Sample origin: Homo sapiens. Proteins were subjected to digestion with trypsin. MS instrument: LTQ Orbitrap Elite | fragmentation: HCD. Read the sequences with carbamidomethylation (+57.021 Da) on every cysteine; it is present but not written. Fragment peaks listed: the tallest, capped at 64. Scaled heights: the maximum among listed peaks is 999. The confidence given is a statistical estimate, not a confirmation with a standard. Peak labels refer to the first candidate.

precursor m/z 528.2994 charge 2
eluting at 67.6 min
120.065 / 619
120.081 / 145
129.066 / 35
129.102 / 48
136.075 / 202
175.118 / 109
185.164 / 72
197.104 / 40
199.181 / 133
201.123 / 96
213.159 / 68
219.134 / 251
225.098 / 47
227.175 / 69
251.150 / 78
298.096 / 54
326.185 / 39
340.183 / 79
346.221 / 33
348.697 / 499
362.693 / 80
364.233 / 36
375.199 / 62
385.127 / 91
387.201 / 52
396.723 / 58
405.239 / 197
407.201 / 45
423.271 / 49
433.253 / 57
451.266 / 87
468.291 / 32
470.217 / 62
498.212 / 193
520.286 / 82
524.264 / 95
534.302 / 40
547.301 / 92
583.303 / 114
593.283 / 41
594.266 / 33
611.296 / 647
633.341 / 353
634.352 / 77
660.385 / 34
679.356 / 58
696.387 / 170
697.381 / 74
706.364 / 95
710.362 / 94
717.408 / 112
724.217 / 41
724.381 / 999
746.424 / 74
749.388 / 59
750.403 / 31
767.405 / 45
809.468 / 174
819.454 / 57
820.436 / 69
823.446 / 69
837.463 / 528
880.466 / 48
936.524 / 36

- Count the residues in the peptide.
  9 residues in total.

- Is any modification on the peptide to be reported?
  Negative.

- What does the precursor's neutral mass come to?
  Mass (neutral) 1054.584 Da, computed as (m/z − 1.00728) × 2.

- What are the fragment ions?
  120.065 y1 +T
219.134 y2 +V
227.175 b2 +LL
451.266 b4 +SH
611.296 b5 +C
724.381 b6 +L
362.693 b6^2
837.463 b7 +L
936.524 b8 +V
201.123 y2-H2O
433.253 b4-H2O
593.283 b5-H2O
706.364 b6-H2O
819.454 b7-H2O
199.181 a2
423.271 a4
583.303 a5
696.387 a6
809.468 a7
185.164 int LV-CO
197.104 int SH-CO
213.159 int LV
225.098 int SH
298.096 int HC
385.127 int SHC
498.212 int LSHC
524.264 int HCLL

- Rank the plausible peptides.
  {"LLSHCLLVT": "good, 95%"}